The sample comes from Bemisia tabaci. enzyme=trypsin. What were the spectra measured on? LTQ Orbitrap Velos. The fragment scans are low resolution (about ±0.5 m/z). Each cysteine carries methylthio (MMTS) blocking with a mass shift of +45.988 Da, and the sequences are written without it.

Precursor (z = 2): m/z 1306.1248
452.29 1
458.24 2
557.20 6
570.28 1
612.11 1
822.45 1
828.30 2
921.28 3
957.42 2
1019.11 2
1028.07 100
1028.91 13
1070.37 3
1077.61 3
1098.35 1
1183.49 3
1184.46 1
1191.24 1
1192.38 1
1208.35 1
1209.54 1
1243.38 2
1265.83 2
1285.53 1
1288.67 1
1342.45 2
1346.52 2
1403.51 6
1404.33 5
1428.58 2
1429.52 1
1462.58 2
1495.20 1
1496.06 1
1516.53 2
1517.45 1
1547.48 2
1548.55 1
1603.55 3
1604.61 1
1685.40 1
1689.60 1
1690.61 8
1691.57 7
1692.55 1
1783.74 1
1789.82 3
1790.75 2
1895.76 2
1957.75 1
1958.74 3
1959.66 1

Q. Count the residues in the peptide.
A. A total of 23 residues.

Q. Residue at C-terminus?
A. Lysine, i.e. K.

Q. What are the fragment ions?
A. 1070.37 y8; 1183.49 y9 +L; 1403.51 y11 +GY; 1516.53 y12 +L; 1603.55 y13 +S; 1690.61 y14 +S; 1789.82 y15 +V; 1028.07 y18^2 +PPA; 557.20 b5; 921.28 b9; 1184.46 y9+i; 1404.33 y11+i; 1517.45 y12+i; 1604.61 y13+i; 1691.57 y14+i; 1790.75 y15+i

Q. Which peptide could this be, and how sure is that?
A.
1) NDVEVPPAVSSLGYLLEEEEMYK [confident]

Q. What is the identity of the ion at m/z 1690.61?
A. It is y14 at m/z 1690.61: the last 14 residues (SSLGYLLEEEEMYK), charge 1+.

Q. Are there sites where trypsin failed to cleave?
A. No.

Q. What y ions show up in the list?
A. y8, y9, y11, y12, y13, y14, y15 and y18.

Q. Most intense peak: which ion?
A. That's y18^2 at m/z 1028.07, in other words the last 18 residues (PPAVSSLGYLLEEEEMYK), charge 2+.